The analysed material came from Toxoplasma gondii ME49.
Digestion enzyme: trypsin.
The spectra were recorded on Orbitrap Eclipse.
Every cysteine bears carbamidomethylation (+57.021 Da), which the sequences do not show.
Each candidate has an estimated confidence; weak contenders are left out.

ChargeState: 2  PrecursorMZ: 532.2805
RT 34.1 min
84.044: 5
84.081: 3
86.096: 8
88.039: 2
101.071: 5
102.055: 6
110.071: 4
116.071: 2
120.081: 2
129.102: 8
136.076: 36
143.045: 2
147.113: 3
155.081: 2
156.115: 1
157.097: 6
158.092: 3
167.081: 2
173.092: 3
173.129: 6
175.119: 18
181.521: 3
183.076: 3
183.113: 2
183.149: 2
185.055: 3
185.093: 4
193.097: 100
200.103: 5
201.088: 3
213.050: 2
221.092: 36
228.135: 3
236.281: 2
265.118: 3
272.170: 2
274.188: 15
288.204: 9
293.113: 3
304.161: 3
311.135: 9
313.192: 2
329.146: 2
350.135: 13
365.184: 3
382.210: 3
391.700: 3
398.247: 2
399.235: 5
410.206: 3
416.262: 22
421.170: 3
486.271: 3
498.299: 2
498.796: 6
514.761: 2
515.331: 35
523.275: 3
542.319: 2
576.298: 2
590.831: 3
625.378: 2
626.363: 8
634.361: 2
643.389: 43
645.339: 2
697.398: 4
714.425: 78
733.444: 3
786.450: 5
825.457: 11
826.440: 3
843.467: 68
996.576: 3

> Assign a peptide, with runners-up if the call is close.
GYEAQVQLR
Posterior probability: 0.99

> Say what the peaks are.
175.119	y(1)
288.204	y(2)
416.262	y(3)
515.331	y(4)
643.389	y(5)
714.425	y(6)
843.467	y(7)
221.092	b(2)
350.135	b(3)
421.170	b(4)
158.092	y(1)-NH3
399.235	y(3)-NH3
498.299	y(4)-NH3
626.363	y(5)-NH3
697.398	y(6)-NH3
825.457	y(7)-H2O
826.440	y(7)-NH3
193.097	a(2)
523.275	prec-H2O²⁺
173.092	int(EA-CO)
183.076	int(EA-H2O)
200.103	int(AQ)
201.088	int(EA)
228.135	int(QV)
265.118	int(YE-CO)
293.113	int(YE)
311.135	int(EAQ-H2O)
329.146	int(EAQ)
84.044	imm E-H2O
86.096	imm L/I
101.071	imm Q
102.055	imm E
136.076	imm Y

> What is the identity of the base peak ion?
m/z 193.097 represents a(2), namely the first 2 residues (GY), charge 1+, minus CO.